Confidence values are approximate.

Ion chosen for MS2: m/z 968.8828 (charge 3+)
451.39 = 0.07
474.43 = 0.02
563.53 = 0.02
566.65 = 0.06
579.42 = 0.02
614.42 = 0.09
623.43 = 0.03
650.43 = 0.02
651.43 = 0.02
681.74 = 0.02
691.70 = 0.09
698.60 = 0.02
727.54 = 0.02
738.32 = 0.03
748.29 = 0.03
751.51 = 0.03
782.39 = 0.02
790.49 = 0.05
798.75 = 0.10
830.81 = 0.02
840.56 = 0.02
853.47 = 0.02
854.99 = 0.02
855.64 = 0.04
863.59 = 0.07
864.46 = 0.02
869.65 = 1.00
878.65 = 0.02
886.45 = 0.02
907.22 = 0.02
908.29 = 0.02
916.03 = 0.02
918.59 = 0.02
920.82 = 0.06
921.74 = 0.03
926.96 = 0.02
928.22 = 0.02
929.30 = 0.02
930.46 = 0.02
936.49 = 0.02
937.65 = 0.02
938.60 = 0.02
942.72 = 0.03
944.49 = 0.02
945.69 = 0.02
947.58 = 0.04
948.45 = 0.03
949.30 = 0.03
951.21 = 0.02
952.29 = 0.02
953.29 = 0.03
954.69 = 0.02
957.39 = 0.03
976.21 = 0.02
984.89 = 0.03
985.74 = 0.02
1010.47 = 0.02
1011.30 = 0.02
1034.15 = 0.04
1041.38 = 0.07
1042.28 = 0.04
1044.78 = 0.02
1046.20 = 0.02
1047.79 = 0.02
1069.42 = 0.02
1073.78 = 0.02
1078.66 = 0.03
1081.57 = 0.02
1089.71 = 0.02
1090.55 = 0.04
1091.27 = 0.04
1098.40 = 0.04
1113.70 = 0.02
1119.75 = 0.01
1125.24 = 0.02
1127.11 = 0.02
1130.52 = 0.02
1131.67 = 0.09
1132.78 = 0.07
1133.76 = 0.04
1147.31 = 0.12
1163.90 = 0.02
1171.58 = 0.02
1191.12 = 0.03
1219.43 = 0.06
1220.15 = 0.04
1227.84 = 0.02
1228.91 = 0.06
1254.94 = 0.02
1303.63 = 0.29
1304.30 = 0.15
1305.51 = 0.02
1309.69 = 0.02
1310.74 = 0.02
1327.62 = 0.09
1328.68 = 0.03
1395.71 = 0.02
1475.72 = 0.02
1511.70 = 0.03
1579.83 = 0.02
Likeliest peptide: WLPAGDALLQMITIHLPSPVTAQK[TMTpro]
Confidence in the match: confident, 99%
Formula: C128[13C]7H219N31[15N]2O35S
Theoretical neutral mass: 2903.6268 Da
Precursor mass error: -0.1 ppm
Bond coverage: 12 of 23
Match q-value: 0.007
Taxon: Homo sapiens
Observed mass: 2903.627 Da
Residues the ladder does not order: W1-L2, P3-L8, T13-I14, H15-L16, P17-S18, P19-V20, T21-A22
Fragment ions: 451.39 is y1 | 579.42 is y2 | 614.42 is y14^3 | 691.70 is y10^2 | 751.51 is y4 | 798.75 is y12^2 | 854.99 is y13^2 | 869.65 is y22^3 | 920.82 is y14^2 | 937.65 is b9 | 947.58 is y6 | 1041.38 is y16^2 | 1131.67 is y8 | 1132.78 is y8 iso1 | 1303.63 is y22^2

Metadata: Sample: Homo sapiens. Sample details: strain: HEK293T; material: cultured cells; extract: AHA-labelled newly synthesized proteins, streptavidin enrichment. The digestion used trypsin. Instrument and fragmentation method: Orbitrap Fusion Lumos, CID. The fragment scans are low resolution (about ±0.5 m/z).